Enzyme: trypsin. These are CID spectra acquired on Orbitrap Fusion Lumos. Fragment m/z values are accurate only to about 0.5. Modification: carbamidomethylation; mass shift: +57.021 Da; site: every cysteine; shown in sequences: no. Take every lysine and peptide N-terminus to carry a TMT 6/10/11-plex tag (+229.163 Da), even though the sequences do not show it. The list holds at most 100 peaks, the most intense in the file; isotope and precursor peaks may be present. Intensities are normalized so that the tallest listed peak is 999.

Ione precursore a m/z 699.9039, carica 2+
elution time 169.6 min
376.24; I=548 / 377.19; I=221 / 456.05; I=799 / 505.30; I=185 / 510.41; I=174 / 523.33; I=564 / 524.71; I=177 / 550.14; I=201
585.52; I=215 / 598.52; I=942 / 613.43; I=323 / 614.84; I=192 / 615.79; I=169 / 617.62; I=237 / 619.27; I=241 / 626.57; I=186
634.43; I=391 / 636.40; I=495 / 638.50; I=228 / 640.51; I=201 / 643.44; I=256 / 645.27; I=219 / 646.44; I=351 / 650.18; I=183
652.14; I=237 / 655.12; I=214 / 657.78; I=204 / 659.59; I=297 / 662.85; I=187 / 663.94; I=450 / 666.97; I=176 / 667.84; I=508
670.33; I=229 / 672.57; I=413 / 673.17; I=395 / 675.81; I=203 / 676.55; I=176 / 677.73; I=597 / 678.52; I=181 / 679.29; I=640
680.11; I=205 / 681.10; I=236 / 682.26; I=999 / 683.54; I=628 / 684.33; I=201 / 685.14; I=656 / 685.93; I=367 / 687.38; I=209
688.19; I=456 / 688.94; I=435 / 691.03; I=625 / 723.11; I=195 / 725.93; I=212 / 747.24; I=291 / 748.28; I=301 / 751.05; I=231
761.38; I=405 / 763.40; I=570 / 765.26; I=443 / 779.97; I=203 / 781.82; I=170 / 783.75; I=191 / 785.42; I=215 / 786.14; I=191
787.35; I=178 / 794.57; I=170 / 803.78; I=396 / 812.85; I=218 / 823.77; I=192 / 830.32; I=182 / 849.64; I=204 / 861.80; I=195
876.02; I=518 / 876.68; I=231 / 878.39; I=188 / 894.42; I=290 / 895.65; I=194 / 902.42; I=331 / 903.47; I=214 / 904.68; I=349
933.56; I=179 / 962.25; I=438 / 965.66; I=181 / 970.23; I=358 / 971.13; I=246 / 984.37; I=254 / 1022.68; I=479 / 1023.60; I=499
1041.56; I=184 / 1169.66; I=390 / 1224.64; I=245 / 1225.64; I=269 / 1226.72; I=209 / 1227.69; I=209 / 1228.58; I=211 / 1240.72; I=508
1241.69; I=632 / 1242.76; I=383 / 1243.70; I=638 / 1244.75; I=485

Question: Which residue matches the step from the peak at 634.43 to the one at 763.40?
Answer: Taking the difference yields 128.97, in agreement with glutamate (E), residue mass 129.04.

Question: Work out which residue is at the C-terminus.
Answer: Lysine (K)

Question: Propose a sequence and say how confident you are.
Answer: FGAEELFK, very strong, 99%

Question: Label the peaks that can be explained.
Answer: 376.24 y1; 523.33 y2; 636.40 y3; 765.26 y4; 894.42 y5; 965.66 y6; 1022.68 y7; 505.30 b3; 634.43 b4; 763.40 b5; 1023.60 b7; 691.03 prec-H2O 2+

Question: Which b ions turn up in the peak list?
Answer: b3, b4, b5 and b7.

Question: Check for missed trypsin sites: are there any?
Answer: Missed sites: 0.

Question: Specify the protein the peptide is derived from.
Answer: Chromodomain-helicase-DNA-binding protein 1 (Chd1, P40201), residues 969 to 976.

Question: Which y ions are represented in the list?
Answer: y1, y2, y3, y4, y5, y6 and y7.